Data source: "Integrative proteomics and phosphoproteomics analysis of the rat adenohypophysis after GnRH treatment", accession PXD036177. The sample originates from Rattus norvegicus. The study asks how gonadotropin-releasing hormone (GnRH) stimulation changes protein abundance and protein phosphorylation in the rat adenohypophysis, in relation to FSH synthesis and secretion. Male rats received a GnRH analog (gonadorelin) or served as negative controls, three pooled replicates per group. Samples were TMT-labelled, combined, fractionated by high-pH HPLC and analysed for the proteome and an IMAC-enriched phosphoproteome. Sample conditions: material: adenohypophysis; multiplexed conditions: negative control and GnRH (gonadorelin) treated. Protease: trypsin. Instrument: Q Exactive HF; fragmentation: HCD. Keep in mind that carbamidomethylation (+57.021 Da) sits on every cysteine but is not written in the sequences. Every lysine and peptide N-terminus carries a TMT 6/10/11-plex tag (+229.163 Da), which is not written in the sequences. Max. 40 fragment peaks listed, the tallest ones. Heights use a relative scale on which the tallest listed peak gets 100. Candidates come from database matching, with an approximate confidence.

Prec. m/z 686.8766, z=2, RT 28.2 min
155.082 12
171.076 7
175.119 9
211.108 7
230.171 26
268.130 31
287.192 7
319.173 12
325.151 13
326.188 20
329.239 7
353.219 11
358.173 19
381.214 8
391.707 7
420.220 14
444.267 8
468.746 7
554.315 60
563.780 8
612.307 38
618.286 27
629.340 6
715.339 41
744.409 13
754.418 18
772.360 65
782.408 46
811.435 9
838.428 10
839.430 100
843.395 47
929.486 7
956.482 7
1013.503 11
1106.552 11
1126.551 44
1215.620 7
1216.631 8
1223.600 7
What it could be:
* VDSVNPPYPR (90%)
Formula: C59[13C]4H98N15[15N]O18 | Monoisotopic mass: 1371.7350 Da | Error: +2.7 ppm | Bond coverage: 4 of 9 | Protein's organism: Rattus norvegicus | Measured neutral mass: 1371.739 Da | Order not fixed by the main ion series: S3-N5, P6-P9
Assigned peaks:
175.119 y_1
629.340 y_5
929.486 y_8
329.239 b_1
444.267 b_2
744.409 b_5
230.171 whole tag